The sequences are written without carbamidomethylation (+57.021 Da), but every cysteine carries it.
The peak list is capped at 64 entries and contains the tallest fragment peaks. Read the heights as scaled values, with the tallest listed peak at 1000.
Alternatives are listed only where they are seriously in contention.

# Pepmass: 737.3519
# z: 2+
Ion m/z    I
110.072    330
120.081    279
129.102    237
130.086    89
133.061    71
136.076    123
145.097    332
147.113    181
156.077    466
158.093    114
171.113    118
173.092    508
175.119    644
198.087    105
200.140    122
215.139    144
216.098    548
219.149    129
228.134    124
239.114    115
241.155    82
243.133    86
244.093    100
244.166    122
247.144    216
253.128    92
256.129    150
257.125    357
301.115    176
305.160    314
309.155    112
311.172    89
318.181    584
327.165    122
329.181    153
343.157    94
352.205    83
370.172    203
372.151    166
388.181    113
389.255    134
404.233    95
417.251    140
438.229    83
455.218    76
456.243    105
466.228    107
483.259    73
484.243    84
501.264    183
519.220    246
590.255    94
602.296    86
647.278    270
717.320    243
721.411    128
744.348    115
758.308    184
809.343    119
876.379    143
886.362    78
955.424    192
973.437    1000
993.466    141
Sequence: TATNLPTQGAFDTH [0.99]
Cleavages seen: 10 of 13; Cleavage: one end was not made by the enzyme
Marked peaks:
| m/z | ion |
|---|---|
| 110.072 | H immonium |
| 120.081 | F immonium |
| 145.097 | a2 |
| 156.077 | y1 |
| 173.092 | b2 |
| 198.087 | internal TN-H2O |
| 200.140 | internal NL-CO |
| 216.098 | internal TN |
| 228.134 | internal NL |
| 239.114 | y2-H2O |
| 256.129 | b3-H2O |
| 257.125 | y2 |
| 309.155 | internal PTQ-H2O |
| 311.172 | internal TNL-H2O |
| 327.165 | internal PTQ |
| 329.181 | internal TNL |
| 370.172 | b4-H2O |
| 372.151 | y3 |
| 388.181 | b4 |
| 483.259 | b5-H2O |
| 484.243 | b5-NH3 |
| 501.264 | b5 |
| 519.220 | y4 |
| 590.255 | y5 |
| 602.296 | internal PTQGAF |
| 647.278 | y6 |
| 758.308 | y7-NH3 |
| 876.379 | y8 |
| 955.424 | y9-H2O |
| 973.437 | y9 |

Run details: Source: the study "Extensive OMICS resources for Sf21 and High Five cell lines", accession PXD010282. Species listed for the study: Spodoptera frugiperda and Trichoplusia ni. Digestion protease: trypsin. Fragment m/z values are singly charged equivalents where a charge could be assigned, and as recorded otherwise.